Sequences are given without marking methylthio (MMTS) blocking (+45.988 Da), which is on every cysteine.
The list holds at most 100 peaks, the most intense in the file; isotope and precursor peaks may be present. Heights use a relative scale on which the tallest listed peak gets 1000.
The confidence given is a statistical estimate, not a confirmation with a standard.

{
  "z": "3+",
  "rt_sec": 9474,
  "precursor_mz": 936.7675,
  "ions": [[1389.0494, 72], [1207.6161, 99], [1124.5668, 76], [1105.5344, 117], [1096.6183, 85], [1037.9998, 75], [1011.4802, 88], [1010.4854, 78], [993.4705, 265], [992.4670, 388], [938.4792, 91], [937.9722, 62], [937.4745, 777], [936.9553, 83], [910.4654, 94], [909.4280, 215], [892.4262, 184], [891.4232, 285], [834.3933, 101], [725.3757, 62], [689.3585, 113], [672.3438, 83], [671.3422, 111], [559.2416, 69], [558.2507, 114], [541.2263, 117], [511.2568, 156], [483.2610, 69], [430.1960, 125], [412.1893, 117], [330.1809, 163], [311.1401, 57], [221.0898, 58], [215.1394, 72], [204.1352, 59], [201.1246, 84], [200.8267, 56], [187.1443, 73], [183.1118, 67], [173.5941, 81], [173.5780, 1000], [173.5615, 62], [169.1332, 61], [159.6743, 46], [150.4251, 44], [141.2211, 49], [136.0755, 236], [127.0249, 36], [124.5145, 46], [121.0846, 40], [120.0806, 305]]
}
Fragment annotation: none
Assignment: no reliable match
Neutral mass: 2807.281 Da

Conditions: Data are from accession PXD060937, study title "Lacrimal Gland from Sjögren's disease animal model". Species: Mus musculus. The study compares the lacrimal gland proteome of a mouse model of Sjögren's disease and aqueous-deficient dry eye with wild-type control mice. Lacrimal glands from 38-week-old male NOD-derived NOR/LtJ mice and age- and sex-matched BALB/c controls were analysed by label-free quantitative proteomics. Sample details: material: lacrimal gland; strain: BALB/c; health: healthy control; time: 38 weeks of age; extract: urea lysate, S-Trap tryptic digest. Proteins were subjected to digestion with trypsin. Acquisition: HCD on Orbitrap Fusion ETD.